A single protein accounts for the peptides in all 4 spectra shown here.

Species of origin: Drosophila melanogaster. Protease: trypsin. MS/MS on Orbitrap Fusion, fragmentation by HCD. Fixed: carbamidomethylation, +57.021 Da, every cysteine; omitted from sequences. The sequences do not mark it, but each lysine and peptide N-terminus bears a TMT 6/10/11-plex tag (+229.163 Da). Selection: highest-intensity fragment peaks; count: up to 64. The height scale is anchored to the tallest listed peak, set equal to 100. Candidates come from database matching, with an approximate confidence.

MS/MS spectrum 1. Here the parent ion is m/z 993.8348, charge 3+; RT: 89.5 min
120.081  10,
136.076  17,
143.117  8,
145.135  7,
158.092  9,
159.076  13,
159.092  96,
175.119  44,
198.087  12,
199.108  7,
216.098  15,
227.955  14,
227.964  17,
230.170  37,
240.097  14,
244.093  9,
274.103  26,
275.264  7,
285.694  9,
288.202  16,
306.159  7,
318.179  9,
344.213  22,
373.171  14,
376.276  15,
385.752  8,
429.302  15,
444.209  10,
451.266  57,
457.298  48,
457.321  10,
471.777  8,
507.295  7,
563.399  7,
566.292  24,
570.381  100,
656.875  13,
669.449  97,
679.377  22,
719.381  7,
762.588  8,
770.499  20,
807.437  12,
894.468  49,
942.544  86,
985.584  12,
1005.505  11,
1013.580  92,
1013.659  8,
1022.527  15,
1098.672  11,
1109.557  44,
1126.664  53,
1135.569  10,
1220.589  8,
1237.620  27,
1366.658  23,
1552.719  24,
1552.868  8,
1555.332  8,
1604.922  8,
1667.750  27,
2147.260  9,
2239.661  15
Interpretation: NLIVTGDALWDGEEQSQSQLDYLR
Est. probability: 99%
Annotation:
Imm-Y: 136.08
y1-NH3+: 158.09
TG internal: 159.08
Imm-W: 159.09
y1+: 175.12
QS-H2O internal: 198.09
QS internal: 216.10
cleaved tag: 230.17
GDA internal: 244.09
TGD internal: 274.10
y2+: 288.20
b1+: 344.21
VTGD internal: 373.17
a2+: 429.30
SQLD internal: 444.21
y3+: 451.27
b2+: 457.30
y4+: 566.29
b3+: 570.38
b4+: 669.45
y5+: 679.38
b5+: 770.50
y6+: 807.44
y7+: 894.47
b7+: 942.54
a8+: 985.58
y8-NH3+: 1005.51
b8+: 1013.58
y8+: 1022.53
a9+: 1098.67
y9+: 1109.56
b9+: 1126.66
y10-NH3+: 1220.59
y10+: 1237.62
y11+: 1366.66
y13+: 1552.72
y14+: 1667.75

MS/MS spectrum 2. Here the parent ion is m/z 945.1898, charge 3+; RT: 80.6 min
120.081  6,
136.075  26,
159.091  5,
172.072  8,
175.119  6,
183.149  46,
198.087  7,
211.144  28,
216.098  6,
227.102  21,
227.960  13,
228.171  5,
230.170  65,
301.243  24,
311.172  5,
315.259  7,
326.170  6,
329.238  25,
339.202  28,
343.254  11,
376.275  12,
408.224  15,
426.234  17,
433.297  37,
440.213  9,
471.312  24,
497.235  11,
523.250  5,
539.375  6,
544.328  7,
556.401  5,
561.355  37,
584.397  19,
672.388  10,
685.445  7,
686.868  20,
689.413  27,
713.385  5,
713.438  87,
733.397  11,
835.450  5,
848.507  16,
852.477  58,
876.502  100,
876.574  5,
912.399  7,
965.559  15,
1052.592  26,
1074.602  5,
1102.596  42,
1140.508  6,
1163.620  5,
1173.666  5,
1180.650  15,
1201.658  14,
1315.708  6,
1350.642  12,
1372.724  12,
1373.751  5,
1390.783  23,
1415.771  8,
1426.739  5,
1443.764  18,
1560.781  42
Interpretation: LQLEYPEVNGAPIQSIYQQGK
Est. probability: 99%
Annotation:
Imm-Y: 136.08
NG internal: 172.07
PI-CO internal: 183.15
QS-H2O internal: 198.09
PI internal: 211.14
QS internal: 216.10
PE internal: 227.10
cleaved tag: 230.17
a1+: 315.26
PEV internal: 326.17
PIQ internal: 339.20
b1+: 343.25
y1+: 376.28
PIQS internal: 426.23
y2+: 433.30
PEVN internal: 440.21
b2+: 471.31
PEVNG internal: 497.24
y3-NH3+: 544.33
a3+: 556.40
y3+: 561.36
b3+: 584.40
y4-NH3+: 672.39
a4+: 685.45
y4+: 689.41
b4+: 713.44
y5-NH3+: 835.45
a5+: 848.51
y5+: 852.48
b5+: 876.50
y6+: 965.56
y7+: 1052.59
a7+: 1074.60
b7+: 1102.60
y8-NH3+: 1163.62
a8+: 1173.67
y8+: 1180.65
b8+: 1201.66
b9+: 1315.71
b10+: 1372.72
y10-NH3+: 1373.75
y10+: 1390.78
a11+: 1415.77
b11-NH3+: 1426.74
b11+: 1443.76

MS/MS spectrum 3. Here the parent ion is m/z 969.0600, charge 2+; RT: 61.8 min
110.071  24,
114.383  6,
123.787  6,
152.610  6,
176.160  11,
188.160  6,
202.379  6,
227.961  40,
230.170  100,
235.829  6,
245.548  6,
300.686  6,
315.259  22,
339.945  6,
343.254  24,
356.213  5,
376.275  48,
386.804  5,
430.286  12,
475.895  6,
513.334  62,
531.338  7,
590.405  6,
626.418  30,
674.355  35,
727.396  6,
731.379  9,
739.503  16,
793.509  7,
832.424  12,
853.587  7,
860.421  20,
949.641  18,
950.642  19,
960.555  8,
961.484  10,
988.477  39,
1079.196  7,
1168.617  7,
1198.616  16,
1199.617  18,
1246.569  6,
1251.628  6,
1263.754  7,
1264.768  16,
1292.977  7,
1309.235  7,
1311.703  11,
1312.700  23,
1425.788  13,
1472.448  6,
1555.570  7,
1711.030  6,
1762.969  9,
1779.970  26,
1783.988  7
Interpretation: ISEDGEQPLLLHK
Est. probability: 99%
Annotation:
Imm-H: 110.07
cleaved tag: 230.17
a1+: 315.26
b1+: 343.25
y1+: 376.28
b2+: 430.29
y2+: 513.33
a3+: 531.34
y3+: 626.42
b4+: 674.36
b5+: 731.38
y4+: 739.50
a6+: 832.42
b6+: 860.42
y6+: 949.64
y6+ isotope: 950.64
b7+: 988.48
b9+: 1198.62
b9+ isotope: 1199.62
y9+: 1263.75
b10+: 1311.70

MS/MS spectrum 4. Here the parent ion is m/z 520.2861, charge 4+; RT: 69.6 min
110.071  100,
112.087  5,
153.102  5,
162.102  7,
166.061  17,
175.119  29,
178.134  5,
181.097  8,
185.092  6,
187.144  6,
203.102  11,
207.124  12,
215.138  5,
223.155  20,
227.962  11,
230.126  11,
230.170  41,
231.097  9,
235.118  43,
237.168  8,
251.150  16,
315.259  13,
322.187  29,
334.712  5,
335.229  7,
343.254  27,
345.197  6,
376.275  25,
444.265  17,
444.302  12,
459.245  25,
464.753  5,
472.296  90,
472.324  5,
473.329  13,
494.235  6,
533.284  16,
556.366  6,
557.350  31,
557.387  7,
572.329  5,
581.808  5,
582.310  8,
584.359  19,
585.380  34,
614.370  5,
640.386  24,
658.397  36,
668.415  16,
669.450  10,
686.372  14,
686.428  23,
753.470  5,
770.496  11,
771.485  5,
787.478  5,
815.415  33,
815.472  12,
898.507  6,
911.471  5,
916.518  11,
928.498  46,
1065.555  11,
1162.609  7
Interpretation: LELTETPHLENLHFR
Est. probability: 99%
Annotation:
Imm-H: 110.07
Imm-R-NH3: 112.09
y1+: 175.12
LT-CO internal: 187.14
TE-CO internal: 203.10
PH-CO internal: 207.12
LT internal: 215.14
HL-CO internal: 223.16
y3++: 230.13
cleaved tag: 230.17
TE internal: 231.10
PH internal: 235.12
HL internal: 251.15
a1+: 315.26
y2+: 322.19
b1+: 343.25
a2+: 444.30
y3+: 459.25
y7++: 464.75
b2+: 472.30
HLEN internal: 494.24
y8++: 533.28
a3+: 557.39
y4+: 572.33
y9++: 581.81
b3+: 585.38
b4-H2O+: 668.42
y5+: 686.37
b4+: 686.43
a5+: 787.48
y6+: 815.42
b5+: 815.47
b6-H2O+: 898.51
y7-NH3+: 911.47
b6+: 916.52
y7+: 928.50
y8+: 1065.56
y9+: 1162.61

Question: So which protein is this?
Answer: Female sterile (1) M3 (fs(1)M3, Q9W451).